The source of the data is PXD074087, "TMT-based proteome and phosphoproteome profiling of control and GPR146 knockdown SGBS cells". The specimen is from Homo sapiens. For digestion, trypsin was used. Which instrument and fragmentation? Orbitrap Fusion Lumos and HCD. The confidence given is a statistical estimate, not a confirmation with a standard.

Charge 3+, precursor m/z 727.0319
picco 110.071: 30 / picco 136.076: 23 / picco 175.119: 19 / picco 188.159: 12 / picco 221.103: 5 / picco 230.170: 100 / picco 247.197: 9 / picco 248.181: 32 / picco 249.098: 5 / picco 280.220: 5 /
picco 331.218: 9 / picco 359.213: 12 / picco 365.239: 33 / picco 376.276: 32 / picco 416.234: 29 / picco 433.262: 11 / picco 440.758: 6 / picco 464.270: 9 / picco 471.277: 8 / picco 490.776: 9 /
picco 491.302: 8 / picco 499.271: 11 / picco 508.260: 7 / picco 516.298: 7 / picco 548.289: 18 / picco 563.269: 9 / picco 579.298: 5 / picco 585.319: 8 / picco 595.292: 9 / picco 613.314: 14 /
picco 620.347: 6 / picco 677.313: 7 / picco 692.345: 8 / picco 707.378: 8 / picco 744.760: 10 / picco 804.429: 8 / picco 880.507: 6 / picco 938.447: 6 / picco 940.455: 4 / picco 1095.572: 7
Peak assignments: 376.276 -> y1, 491.302 -> y2, 620.347 -> y3, 707.378 -> y4, 804.429 -> y5, 433.262 -> b3 2+, 490.776 -> b4 2+, 1095.572 -> b5, 548.289 -> b5 2+, 136.076 -> imm. Y, 230.170 -> tag ion
Best hit: [TMT6plex]-K[TMT6plex]YDDDIS[Phospho]PSEDK[TMT6plex]
Est. probability: 99%
Lower-ranked matches: none close
Elemental formula: C83[13C]12H151N17[15N]3O35P
Theoretical neutral mass: 2178.0702 Da
Precursor mass error: +1.7 ppm
Backbone bonds with an ion: 8 of 11
Source protein: Kinesin light chain 1 (KLC1, Q07866)
Location: 156-167
Organism: Homo sapiens
Precursor neutral mass: 2178.074 Da